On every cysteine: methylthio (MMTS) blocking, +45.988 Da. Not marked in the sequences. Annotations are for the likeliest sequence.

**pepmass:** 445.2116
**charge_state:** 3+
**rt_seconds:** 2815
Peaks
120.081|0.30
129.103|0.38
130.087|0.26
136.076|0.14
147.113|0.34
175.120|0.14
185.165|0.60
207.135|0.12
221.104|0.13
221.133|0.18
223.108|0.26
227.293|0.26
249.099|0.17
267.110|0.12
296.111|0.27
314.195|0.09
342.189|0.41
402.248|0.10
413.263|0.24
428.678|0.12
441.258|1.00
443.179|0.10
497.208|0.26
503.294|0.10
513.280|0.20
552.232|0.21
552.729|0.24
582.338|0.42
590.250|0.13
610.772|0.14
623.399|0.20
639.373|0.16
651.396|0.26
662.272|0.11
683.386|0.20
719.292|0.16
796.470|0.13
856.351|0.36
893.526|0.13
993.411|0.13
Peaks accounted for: 185.165 = a2; 129.103 = y1-H2O; 856.351 = y6; 147.113 = y1; 120.081 = Imm-F; 296.111 = y2; 130.087 = y1-NH3; 497.208 = y7 2+; 552.729 = y8-NH3 2+; 552.232 = y8-H2O 2+; 719.292 = y5; 610.772 = y9 2+; 993.411 = y7; 590.250 = y4; 428.678 = y6 2+; 443.179 = y3
Peptide: LVQHHEFFCK
Reliability: 0.99
Modifications: only the fixed ones | Chemical formula: C61H88N16O14S2 | Matched intensity: 43% | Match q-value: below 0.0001 | Neutral mass: 1332.613 Da

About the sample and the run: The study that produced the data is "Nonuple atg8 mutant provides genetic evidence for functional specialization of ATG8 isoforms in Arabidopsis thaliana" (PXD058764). Sample from Arabidopsis thaliana. Experimental condition: strain: Col-0; material: seedlings, 7-day-old; extract: streptavidin pull-down of biotinylated proteins, on-bead trypsin digest. Cleaved with trypsin. Spectra were recorded on Orbitrap Exploris 480 using HCD fragmentation.